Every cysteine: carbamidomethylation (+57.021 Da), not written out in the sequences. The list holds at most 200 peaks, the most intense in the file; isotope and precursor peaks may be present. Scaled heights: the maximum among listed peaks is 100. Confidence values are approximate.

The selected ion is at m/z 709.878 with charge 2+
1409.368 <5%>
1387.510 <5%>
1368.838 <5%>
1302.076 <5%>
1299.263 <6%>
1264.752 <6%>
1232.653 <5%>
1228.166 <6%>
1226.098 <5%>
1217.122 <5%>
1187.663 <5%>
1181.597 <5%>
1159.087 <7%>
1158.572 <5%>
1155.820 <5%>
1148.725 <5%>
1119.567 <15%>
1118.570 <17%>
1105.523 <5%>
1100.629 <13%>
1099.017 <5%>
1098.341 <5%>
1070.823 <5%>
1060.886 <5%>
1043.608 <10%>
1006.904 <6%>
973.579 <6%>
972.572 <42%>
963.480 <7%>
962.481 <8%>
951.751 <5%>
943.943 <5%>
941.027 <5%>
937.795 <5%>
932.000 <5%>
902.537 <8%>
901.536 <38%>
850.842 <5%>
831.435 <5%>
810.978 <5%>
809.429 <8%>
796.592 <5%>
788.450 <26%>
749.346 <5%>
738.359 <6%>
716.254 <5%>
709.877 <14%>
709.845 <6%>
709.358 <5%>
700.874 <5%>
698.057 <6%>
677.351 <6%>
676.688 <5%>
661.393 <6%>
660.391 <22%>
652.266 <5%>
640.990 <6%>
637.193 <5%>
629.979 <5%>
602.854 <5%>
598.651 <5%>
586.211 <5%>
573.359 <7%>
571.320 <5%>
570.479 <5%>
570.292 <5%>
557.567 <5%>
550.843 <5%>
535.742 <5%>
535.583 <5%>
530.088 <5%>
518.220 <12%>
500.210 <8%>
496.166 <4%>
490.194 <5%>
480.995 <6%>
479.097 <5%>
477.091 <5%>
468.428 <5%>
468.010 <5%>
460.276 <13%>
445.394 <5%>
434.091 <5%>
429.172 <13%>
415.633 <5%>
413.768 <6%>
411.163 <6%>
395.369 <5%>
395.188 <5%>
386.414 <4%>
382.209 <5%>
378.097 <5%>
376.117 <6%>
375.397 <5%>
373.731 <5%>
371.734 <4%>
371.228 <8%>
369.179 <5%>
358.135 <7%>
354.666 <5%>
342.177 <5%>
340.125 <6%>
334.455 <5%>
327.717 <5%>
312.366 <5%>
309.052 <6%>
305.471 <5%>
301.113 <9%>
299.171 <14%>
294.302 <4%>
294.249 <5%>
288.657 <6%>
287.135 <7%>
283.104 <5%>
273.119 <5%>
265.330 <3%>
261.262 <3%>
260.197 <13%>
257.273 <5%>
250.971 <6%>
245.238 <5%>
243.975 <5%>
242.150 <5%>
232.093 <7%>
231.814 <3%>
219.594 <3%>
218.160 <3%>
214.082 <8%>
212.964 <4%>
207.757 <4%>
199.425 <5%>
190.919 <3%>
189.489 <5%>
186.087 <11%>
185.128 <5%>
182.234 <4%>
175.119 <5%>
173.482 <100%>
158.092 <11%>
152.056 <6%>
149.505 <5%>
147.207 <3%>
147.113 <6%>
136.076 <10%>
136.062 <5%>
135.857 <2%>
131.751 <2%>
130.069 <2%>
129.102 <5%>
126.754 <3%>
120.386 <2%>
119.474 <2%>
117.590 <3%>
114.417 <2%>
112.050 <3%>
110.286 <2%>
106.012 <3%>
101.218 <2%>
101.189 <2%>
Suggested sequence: SGSSGAAIQSLAELK
Posterior probability: 0.99
Next best: nothing close
PTMs: none
Formula: C59H103N17O23
Theoretical neutral mass: 1417.7413 Da
Explained intensity: 29%
Bonds covered: 11 of 14
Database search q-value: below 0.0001
Neutral mass: 1417.741 Da
Order not shown by the fragments: S1-S3, A12-E13
Fragment annotation: y9 972.572; y8 901.536; y7 788.450; y6 660.391; precursor++ 709.877; b6-H2O 429.172; y2 260.197; y11 1100.629; y4 460.276; b7 518.220; y10 1043.608; b4-H2O 301.113; b7-H2O 500.210; b3-H2O 214.082; y3-H2O 371.228; y8 isotope 902.537; y5 573.359; b3 232.093; int(SGAA) 287.135; b5-H2O 358.135; y6 isotope 661.393; y9 isotope 973.579; y1 147.113; y1-H2O 129.102; precursor-H2O++ 700.874; y12 1187.663

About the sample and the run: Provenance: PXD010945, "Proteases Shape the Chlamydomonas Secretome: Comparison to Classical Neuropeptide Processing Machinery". The sample originates from Chlamydomonas reinhardtii. Digestion protease: trypsin. Instrument = Orbitrap Fusion; fragmentation = HCD.